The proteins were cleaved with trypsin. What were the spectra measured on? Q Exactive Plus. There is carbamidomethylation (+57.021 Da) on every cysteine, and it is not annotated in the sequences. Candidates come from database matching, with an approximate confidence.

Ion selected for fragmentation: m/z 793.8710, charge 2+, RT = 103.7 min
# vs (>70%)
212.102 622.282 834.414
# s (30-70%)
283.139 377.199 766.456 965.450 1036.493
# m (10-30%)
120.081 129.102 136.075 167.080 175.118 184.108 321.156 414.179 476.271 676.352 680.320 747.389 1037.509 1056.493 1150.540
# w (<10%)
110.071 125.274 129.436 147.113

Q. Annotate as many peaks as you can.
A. 129.102 (y1-H2O+) | 147.113 (y1+) | 184.108 (int(PN-CO)) | 212.102 (int(PN)) | 283.139 (int(PNA)) | 377.199 (y3+) | 414.179 (int(PNAM)) | 476.271 (y4+) | 622.282 (b6+) | 676.352 (y6+) | 747.389 (y7+) | 834.414 (y8+) | 965.450 (y9+) | 1036.493 (y10+) | 1150.540 (y11+)

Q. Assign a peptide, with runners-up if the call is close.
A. [-17.0265]-QDLPNAMSAAEVTEK (firm, 98%)

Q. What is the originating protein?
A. ADP-ribosylation factor (PBANKA_0505100, A0A509AG23), residues 128 to 142.

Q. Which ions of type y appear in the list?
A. y1, y3, y4, y6, y7, y8, y9, y10 and y11.

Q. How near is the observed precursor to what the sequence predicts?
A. The mass error is -1.2 ppm, as the calculated m/z is 793.8720.